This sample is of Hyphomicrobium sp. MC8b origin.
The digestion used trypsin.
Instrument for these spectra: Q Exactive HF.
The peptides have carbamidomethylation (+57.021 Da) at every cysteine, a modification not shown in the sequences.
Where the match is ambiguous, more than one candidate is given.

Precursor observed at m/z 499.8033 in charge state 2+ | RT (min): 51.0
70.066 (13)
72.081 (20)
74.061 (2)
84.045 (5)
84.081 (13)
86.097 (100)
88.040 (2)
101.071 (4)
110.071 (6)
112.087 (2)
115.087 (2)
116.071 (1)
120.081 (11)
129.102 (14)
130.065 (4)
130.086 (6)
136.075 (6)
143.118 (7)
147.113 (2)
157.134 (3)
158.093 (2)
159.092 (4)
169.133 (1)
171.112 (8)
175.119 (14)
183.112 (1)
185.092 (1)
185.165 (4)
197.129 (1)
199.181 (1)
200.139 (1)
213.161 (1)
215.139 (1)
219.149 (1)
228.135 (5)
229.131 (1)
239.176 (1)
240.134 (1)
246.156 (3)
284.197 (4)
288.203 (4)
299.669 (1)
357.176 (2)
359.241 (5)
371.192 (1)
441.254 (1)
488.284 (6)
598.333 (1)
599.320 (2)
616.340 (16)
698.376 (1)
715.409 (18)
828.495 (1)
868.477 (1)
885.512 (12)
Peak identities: 86.097 imm. L/I; 88.040 imm. D; 112.087 imm. R-NH3; 143.118 a2; 158.093 y1-NH3; 171.112 b2; 175.119 y1; 229.131 y2-NH3; 246.156 y2; 284.197 b3; 357.176 int GLDA; 359.241 y3; 698.376 y7-NH3; 715.409 y7; 828.495 y8; 885.512 y9
First choice: LGLDAIGIAR
Confidence: 0.99
Other possibilities: none in contention
Mods: none; Elemental formula: C44H79N13O13; Calculated mass: 997.5920 Da; Precursor error: +0.0 ppm; Intensity explained: 51%; Cleavages seen: 6 of 9; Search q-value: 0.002; Measured neutral mass: 997.592 Da; Residues whose order the peaks leave open: D4-G7